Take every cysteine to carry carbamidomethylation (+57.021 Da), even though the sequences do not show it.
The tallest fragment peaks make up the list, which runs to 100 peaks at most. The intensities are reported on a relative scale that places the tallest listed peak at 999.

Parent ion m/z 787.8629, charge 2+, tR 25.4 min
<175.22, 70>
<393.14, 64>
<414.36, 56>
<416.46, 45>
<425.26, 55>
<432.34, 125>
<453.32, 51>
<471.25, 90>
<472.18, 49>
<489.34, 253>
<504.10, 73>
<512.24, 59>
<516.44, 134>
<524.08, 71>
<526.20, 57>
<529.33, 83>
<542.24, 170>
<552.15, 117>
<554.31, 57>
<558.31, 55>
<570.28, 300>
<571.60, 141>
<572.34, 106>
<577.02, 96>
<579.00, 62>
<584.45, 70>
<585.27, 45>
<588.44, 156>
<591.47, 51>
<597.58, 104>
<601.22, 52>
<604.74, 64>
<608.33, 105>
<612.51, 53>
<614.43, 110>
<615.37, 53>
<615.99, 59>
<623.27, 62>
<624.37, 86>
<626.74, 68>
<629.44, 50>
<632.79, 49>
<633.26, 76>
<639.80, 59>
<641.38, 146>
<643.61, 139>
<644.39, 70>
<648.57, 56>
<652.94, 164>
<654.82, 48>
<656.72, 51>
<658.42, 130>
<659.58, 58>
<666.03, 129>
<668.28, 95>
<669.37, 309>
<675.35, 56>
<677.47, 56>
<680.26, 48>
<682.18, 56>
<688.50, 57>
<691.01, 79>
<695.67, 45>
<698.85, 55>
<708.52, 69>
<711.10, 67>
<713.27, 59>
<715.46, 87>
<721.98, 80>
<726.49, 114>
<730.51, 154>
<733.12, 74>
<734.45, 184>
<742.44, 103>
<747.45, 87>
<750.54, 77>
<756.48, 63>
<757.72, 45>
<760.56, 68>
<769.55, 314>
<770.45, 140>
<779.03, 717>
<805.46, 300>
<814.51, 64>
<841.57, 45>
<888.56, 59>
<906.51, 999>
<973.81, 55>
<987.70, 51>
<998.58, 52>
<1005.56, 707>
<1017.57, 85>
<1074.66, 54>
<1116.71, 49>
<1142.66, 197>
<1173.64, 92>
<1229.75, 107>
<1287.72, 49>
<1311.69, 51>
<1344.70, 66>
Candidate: DETSHVTATETVER 0.90
Modified residues: none | Formula: C63H103N19O28 | Precursor error: -6.8 ppm | Bond coverage: 10 of 13 | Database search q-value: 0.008 | Measured neutral mass: 1573.711 Da | Order not shown by the fragments: E10-E13
Assigned peaks: 906.51 is y8 | 779.03 is precursor-18^2 | 1005.56 is y9 | 669.37 is b6 | 805.46 is y7 | 570.28 is b5 | 1142.66 is y10 | 734.45 is y6 | 542.24 is a5 | 730.51 is y13^2 | 641.38 is a6 | 666.03 is y12^2 | 552.15 is b5-18 | 1229.75 is y11 | 742.44 is a7 | 633.26 is y5 | 175.22 is y1 | 888.56 is y8-18 | 841.57 is b8

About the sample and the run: Recorded for this sample: run type: fraction series; organism: Candidatus Nanohaloarchaeum antarcticus with Halorubrum lacusprofundi (enrichment co-culture); material: cells (whole cell protein extract); extract: SDS-PAGE gel slice, in-gel trypsin digest; fraction: gel slice 175-315 kDa. Digestion enzyme: trypsin. Data acquired on Orbitrap Fusion Lumos. Expect fragment mass errors of up to 0.5 m/z.